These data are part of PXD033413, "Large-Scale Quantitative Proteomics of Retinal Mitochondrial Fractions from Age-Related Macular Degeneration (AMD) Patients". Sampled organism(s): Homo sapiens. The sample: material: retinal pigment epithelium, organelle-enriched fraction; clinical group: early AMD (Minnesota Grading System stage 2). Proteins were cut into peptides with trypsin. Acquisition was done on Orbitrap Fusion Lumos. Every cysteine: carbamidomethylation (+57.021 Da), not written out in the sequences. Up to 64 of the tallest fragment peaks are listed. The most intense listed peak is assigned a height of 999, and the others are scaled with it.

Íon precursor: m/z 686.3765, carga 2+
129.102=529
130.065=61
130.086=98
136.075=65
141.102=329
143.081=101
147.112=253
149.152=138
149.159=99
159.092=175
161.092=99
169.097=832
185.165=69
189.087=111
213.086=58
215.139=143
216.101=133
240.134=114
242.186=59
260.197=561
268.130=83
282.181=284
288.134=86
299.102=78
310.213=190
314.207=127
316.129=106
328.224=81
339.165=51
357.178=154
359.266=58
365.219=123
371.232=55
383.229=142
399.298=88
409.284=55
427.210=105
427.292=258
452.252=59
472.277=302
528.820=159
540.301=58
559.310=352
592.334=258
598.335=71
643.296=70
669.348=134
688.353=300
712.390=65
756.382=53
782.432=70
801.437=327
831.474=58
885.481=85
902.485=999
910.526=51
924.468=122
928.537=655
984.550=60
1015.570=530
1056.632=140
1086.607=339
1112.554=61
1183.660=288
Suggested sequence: WEKPSEILEIK (very likely, 95%)
Modifications: none
Molecular formula: C64H102N14O19
Calculated monoisotopic mass: 1370.7446 Da
Mass error: -4.5 ppm
Bonds covered: 5 of 10
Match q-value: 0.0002
Organism: Homo sapiens
Peak assignments:
  129.102 y1-H2O
  130.086 y1-NH3
  147.112 y1
  159.092 W immonium
  242.186 y2-H2O
  260.197 y2
  288.134 a2
  316.129 b2
  371.232 y3-H2O
  427.210 b7-NH3 2+
  528.820 y9 2+
  540.301 internal-PSEIL
  669.348 internal-PSEILE
  831.474 y7
  910.526 y8-H2O
  928.537 y8
  1056.632 y9
  1112.554 b9
Further peaks fit a co-eluting peptide: STPAITLESPDIK, 2+, precursor 686.37. Ions: b2 189.087, b4 357.178, y4 472.277, y5 559.310, y6 688.353, y7 801.437, y8 902.485, y9 1015.570, y10 1086.607, y11 1183.660